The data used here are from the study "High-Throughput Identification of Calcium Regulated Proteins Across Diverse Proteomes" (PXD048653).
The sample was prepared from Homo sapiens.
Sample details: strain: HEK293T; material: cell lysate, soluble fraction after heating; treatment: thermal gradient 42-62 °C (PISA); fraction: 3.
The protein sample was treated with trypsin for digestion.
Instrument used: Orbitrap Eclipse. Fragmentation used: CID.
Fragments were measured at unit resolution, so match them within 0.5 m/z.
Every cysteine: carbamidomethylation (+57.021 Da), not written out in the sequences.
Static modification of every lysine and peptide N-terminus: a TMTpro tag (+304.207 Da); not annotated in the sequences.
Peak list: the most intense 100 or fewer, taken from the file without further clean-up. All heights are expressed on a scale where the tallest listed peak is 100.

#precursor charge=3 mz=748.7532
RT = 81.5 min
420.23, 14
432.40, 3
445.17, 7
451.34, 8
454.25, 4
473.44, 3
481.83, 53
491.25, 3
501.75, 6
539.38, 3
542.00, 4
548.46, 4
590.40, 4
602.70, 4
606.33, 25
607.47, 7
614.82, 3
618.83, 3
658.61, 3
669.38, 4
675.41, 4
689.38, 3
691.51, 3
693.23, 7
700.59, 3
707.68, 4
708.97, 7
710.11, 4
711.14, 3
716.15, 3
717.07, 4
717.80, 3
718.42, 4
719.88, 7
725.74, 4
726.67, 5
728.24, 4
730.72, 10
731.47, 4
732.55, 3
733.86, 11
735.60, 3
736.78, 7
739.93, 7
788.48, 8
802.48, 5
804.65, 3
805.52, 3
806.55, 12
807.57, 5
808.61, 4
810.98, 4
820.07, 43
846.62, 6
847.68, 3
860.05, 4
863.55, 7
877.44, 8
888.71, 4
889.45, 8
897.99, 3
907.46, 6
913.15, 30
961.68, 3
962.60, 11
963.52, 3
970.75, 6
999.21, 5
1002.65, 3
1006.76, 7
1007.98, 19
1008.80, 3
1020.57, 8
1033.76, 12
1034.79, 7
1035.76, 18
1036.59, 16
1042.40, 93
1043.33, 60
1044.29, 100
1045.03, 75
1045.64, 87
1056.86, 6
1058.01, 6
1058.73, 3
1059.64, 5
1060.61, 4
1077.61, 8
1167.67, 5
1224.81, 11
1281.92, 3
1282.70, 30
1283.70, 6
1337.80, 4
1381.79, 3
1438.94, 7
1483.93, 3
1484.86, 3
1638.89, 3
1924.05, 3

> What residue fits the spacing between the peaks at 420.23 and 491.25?
gap=71.02; residue=alanine (A); residue mass=71.04

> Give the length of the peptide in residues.
It contains 14 residues.

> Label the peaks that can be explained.
420.23 (b1), 481.83 (y5++), 491.25 (b2), 539.38 (y6++), 590.40 (y2-NH3), 606.33 (b3), 669.38 (y8++), 675.41 (b4-H2O), 691.51 (b10++), 735.60 (y3), 788.48 (b5-H2O), 806.55 (b5), 807.57 (b5 13C), 820.07 (y11++), 863.55 (y4), 889.45 (b6-H2O), 907.46 (b6), 913.15 (y13++), 962.60 (y5), 963.52 (y5 13C), 1020.57 (b7), 1035.76 (b13++), 1059.64 (y6-H2O), 1077.61 (y6), 1167.67 (b8), 1224.81 (y7), 1282.70 (b9), 1283.70 (b9 13C), 1337.80 (y8), 1381.79 (b10), 1438.94 (y9), 1638.89 (y11)

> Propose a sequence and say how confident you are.
DADSITLFDVQQKR
Estimated confidence: 99%

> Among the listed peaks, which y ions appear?
y3, y4, y5, y6, y7, y8, y9, y11 and y13.

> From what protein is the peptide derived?
Coatomer subunit alpha (COPA, P53621), residues 468 to 481.